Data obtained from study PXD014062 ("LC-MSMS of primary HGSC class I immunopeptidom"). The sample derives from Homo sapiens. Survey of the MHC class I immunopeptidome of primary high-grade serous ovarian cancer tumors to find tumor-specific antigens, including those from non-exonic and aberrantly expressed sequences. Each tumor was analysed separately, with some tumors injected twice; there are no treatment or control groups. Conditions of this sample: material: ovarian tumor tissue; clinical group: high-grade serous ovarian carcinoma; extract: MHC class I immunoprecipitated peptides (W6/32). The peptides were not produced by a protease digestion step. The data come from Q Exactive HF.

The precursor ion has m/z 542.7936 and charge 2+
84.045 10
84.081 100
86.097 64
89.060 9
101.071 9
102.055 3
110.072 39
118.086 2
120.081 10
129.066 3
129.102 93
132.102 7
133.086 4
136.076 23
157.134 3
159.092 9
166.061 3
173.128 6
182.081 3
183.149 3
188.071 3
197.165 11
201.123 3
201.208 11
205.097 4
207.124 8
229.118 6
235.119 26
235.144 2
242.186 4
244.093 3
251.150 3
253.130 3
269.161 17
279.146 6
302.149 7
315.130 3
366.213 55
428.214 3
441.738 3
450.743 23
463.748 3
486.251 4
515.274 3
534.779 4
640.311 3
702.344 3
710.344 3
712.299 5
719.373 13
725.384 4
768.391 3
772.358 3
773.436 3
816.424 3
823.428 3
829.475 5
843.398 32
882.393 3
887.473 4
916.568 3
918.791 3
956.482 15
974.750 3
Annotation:
m/z 132.10: y1 +L
m/z 269.16: y2 +H
m/z 366.21: y3 +P
m/z 772.36: y6 +DQY
m/z 843.40: y7 +A
m/z 956.48: y8 +L
m/z 242.19: b2 +KL
m/z 719.37: b6
m/z 816.42: b7 +P
m/z 251.15: y2-H2O
m/z 640.31: y5-NH3
m/z 702.34: b6-NH3
m/z 315.13: internal ADQ
m/z 428.21: internal LADQ
m/z 84.05: immonium Q-NH3
m/z 84.08: immonium K-NH3
m/z 86.10: immonium L/I
m/z 101.07: immonium Q
m/z 110.07: immonium H
m/z 136.08: immonium Y
Likeliest peptide: KLADQYPHL, 0.99
Theoretical neutral mass: 1083.5713 Da
Mass error: +1.2 ppm
Explained intensity: 56%
Measured neutral mass: 1083.573 Da
Order not shown by the fragments: D4-Y6